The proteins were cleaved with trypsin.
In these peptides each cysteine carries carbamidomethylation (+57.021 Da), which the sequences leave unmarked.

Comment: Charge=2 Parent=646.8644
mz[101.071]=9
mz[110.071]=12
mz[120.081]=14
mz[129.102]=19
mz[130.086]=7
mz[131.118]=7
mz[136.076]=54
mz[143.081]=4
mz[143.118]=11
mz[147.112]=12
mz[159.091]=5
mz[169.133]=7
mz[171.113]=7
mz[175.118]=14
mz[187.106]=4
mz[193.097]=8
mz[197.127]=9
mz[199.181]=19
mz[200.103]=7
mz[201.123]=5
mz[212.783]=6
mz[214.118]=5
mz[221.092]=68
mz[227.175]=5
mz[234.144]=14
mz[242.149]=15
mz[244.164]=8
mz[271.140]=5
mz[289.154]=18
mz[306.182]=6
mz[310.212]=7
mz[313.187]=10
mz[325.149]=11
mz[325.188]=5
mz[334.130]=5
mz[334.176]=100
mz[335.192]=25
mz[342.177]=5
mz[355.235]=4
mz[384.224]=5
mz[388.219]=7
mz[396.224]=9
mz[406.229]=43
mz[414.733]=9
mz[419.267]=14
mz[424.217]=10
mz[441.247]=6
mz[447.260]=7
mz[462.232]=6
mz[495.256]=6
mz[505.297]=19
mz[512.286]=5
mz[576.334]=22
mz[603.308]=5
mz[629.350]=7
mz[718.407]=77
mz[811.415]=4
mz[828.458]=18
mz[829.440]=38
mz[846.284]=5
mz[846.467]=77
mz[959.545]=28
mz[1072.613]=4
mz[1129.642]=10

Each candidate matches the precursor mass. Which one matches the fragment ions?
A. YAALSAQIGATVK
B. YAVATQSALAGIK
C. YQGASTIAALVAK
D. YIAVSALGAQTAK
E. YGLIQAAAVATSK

Answer: E, YGLIQAAAVATSK.

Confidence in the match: near certain, 99%
Matched peaks: y1 147.112 | y2 234.144 | y3 335.192 | y4 406.229 | y5 505.297 | y6 576.334 | y8 718.407 | y9 846.467 | y10 959.545 | b2 221.092 | b3 334.176 | b4 447.260 | y1-H2O 129.102 | y1-NH3 130.086 | y4-H2O 388.219 | y9-H2O 828.458 | y9-NH3 829.440 | y9-H2O 2+ 414.733 | a2 193.097 | a3 306.182 | a4 419.267 | internal AA 143.081 | internal GL-CO 143.118 | internal GL 171.113 | internal LI-CO 199.181 | internal QA 200.103 | internal AAA 214.118 | internal LI 227.175 | internal IQ 242.149 | internal QAA 271.140 | internal IQA 313.187 | internal QAAA 342.177 | internal LIQ 355.235 | internal IQAA 384.224 | imm. Q 101.071 | imm. Y 136.076